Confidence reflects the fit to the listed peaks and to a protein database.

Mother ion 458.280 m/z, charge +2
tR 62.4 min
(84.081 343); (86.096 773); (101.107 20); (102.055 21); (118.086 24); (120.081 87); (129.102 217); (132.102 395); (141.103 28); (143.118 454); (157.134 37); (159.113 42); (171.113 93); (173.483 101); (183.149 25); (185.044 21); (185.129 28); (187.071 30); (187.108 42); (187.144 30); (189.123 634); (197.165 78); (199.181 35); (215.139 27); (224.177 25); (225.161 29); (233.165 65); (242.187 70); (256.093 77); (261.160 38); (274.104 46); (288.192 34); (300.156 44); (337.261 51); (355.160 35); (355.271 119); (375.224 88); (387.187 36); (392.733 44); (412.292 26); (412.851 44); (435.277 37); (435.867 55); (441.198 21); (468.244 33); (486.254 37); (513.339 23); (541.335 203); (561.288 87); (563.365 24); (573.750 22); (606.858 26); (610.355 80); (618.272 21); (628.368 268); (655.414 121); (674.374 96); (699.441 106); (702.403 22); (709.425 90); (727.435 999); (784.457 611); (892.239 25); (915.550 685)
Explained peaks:
ion	m/z
y1 +I	132.102
y2 +G	189.123
y3 +V	288.192
y4 +S	375.224
y6 +GE	561.288
y7 +L	674.374
b2 +KL	242.187
b3 +L	355.271
b4 +G	412.292
b5 +E	541.335
b6 +S	628.368
b7 +V	727.435
b8 +G	784.457
b8++	392.733
y2-H2O	171.113
y5-H2O	486.254
b2-H2O	224.177
b2-NH3	225.161
b3-H2O	337.261
b6-H2O	610.355
b7-H2O	709.425
a1	101.107
a5	513.339
a7	699.441
parent	915.550
int. SV-CO	159.113
int. GE	187.071
int. SV	187.108
int. GES-H2O	256.093
int. GES	274.104
int. LGE	300.156
int. LGES	387.187
imm K-NH3	84.081
imm L/I	86.096
imm E	102.055
Best match: KLLGESVGI (99%)
PTMs: none | Formula: C41H74N10O13 | Calculated monoisotopic mass: 914.5437 Da | Matched intensity: 78% | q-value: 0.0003 | Protein: Transmembrane protein 101 (TMEM101, Q96IK0) | Protein's organism: Homo sapiens | Stretches of unproven order: K1-L2

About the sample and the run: Sample from Homo sapiens. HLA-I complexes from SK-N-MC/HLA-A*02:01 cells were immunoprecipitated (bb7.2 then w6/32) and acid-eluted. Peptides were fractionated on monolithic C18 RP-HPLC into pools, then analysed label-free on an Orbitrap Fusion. Conditions of this sample: run type: fraction series; strain: SK-N-MC expressing HLA-A*02:01; material: cells; health: Ewing sarcoma; treatment: untreated; extract: HLA class I peptides (bb7.2 immunoprecipitation); fraction: 1. The peptides under study were measured in the absence of a protease digestion step. Analysis was carried out on Orbitrap Fusion.